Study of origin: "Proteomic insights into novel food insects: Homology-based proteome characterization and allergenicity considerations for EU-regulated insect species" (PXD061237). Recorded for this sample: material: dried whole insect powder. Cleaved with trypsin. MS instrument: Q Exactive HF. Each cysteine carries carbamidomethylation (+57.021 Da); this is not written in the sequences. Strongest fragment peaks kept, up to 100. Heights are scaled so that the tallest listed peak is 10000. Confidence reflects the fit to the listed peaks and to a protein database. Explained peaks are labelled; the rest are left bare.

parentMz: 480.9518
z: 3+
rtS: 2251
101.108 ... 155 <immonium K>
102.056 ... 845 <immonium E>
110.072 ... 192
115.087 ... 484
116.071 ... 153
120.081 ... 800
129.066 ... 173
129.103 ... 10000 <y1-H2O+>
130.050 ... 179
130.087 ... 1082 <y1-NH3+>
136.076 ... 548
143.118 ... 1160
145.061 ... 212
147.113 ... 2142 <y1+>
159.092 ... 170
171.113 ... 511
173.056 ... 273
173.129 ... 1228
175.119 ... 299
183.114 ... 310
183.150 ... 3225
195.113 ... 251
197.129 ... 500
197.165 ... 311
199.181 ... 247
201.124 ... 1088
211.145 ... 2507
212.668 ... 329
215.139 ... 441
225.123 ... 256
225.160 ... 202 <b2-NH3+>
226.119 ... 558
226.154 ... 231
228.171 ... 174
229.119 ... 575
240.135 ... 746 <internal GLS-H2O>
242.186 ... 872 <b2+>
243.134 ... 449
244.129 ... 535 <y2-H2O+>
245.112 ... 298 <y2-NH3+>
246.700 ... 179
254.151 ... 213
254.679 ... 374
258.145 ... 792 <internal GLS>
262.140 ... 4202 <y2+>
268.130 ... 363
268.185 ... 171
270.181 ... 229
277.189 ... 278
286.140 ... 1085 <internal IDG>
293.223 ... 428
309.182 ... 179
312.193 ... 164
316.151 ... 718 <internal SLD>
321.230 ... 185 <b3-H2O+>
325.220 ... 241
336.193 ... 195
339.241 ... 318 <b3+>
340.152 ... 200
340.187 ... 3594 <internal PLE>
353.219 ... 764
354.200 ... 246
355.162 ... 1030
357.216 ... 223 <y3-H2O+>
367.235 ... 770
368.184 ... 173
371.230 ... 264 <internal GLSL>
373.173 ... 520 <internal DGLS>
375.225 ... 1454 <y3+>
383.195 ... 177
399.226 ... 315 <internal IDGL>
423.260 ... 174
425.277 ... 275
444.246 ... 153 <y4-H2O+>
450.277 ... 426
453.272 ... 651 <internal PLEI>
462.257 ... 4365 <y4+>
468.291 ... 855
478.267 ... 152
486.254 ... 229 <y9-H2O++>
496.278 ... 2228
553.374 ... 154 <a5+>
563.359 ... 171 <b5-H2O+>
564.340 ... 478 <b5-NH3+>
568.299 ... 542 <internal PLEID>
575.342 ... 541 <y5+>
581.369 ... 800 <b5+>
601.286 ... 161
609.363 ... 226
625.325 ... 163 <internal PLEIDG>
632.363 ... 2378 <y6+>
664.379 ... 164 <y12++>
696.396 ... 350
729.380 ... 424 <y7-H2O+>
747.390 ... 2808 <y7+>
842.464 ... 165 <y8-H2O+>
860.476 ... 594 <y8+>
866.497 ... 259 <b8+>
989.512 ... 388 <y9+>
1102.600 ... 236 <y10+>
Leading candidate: IKPLEIDGLSLDK (prob. 99%)
Chemical formula: C65H113N15O21 | Mass error: +6.9 ppm | Share of listed intensity explained: 61% | Precursor neutral mass: 1439.834 Da